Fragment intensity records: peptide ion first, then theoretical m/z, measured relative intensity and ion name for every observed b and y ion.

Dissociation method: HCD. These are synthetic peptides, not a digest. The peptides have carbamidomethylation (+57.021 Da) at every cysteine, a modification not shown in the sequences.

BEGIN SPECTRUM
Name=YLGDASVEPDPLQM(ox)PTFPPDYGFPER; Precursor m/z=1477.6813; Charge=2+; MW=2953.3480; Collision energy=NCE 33
m/z (Th) & Abundance & label \\
175.1190 & 34.7 & y1 \\
401.2143 & 19.1 & y3 \\
768.3675 & 50.0 & y6 \\
1077.5000 & 100.0 & y9 \\
1422.6688 & 34.6 & y12 \\
END SPECTRUM

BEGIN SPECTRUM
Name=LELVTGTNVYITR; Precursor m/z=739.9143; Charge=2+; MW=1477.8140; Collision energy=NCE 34
m/z (Th) & Abundance & label \\
175.1190 & 25.1 & y1 \\
243.1339 & 81.2 & b2 \\
276.1666 & 4.0 & y2 \\
356.2180 & 27.3 & b3 \\
389.2507 & 4.6 & y3 \\
455.2864 & 1.4 & b4 \\
552.3140 & 8.6 & y4 \\
562.3090 & 0.8 & y10^2 \\
651.3824 & 3.7 & y5 \\
765.4254 & 8.2 & y6 \\
866.4730 & 8.6 & y7 \\
923.4945 & 41.8 & y8 \\
1024.5422 & 100.0 & y9 \\
1123.6106 & 33.0 & y10 \\
1236.6947 & 18.7 & y11 \\
1365.7373 & 1.6 & y12 \\
END SPECTRUM

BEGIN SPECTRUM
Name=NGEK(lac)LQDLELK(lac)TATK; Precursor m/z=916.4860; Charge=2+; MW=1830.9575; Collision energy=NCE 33
m/z (Th) & Abundance & label \\
147.1128 & 41.0 & y1 \\
172.0717 & 65.0 & b2 \\
248.1605 & 46.4 & y2 \\
301.1143 & 100.0 & b3 \\
319.1976 & 46.2 & y3 \\
420.2453 & 96.2 & y4 \\
501.2303 & 81.3 & b4 \\
550.2669 & 9.8 & b9^2 \\
614.3144 & 10.1 & b5 \\
620.3614 & 90.9 & y5 \\
733.4454 & 78.0 & y6 \\
857.4000 & 9.3 & b7 \\
862.4880 & 57.2 & y7 \\
975.5721 & 54.7 & y8 \\
1090.5990 & 87.1 & y9 \\
1218.6576 & 94.7 & y10 \\
1331.7417 & 83.3 & y11 \\
1531.8578 & 14.7 & y12 \\
END SPECTRUM

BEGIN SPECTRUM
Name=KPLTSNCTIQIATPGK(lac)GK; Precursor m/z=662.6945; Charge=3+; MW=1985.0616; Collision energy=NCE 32
m/z (Th) & Abundance & label \\
147.1128 & 34.0 & y1 \\
204.1343 & 7.3 & y2 \\
226.1550 & 5.4 & b2 \\
279.6659 & 14.2 & y5^2 \\
440.2867 & 2.3 & b4 \\
461.2718 & 16.3 & y4 \\
558.3246 & 100.0 & y5 \\
572.2950 & 2.7 & b10^2 \\
641.3617 & 18.4 & b6 \\
659.3723 & 41.5 & y6 \\
730.4094 & 54.9 & y7 \\
801.3923 & 11.8 & b7 \\
824.4222 & 1.3 & y15^2 \\
843.4935 & 22.8 & y8 \\
971.5520 & 29.8 & y9 \\
END SPECTRUM